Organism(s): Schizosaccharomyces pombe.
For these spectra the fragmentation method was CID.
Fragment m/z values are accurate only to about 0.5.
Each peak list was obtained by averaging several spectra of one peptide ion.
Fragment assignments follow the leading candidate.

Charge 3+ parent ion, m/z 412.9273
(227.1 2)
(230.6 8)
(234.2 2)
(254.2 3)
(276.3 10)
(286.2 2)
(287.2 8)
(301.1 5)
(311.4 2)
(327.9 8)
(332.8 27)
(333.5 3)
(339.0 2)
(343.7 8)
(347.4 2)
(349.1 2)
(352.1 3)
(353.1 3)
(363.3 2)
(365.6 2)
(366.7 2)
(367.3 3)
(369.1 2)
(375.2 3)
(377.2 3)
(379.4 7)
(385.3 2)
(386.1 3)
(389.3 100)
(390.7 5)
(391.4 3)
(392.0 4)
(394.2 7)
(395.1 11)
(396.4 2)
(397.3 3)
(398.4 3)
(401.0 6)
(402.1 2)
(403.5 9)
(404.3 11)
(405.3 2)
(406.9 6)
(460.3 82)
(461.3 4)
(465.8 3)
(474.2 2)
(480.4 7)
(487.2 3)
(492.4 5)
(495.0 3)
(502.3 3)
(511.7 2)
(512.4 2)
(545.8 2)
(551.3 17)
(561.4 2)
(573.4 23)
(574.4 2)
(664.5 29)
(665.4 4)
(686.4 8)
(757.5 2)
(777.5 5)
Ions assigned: 234.2 = y2, 363.3 = y3, 460.3 = y4, 573.4 = y5, 287.2 = y5^2+, 686.4 = y6, 343.7 = y6^2+, 757.5 = y7, 379.4 = y7^2+, 492.4 = y9^2+, 254.2 = b2, 367.3 = b3, 480.4 = b4, 551.3 = b5, 276.3 = b5^2+, 664.5 = b6, 332.8 = b6^2+, 777.5 = b7, 389.3 = b7^2+, 461.3 = y4 M+1, 574.4 = y5 M+1, 665.4 = b6 M+1
Top hit: RPILAILPESK (confidence 99%)
Formula: C57H101N15O15
Theoretical neutral mass: 1235.7602 Da
Matched intensity: 70%
Cleavages seen: 8 of 10
Protein match: U3 small nucleolar RNA-associated protein 22 (utp22, O94676)
Position in protein: 220-230
Species: Schizosaccharomyces pombe
Residues the ladder does not order: R1-P2, S10-K11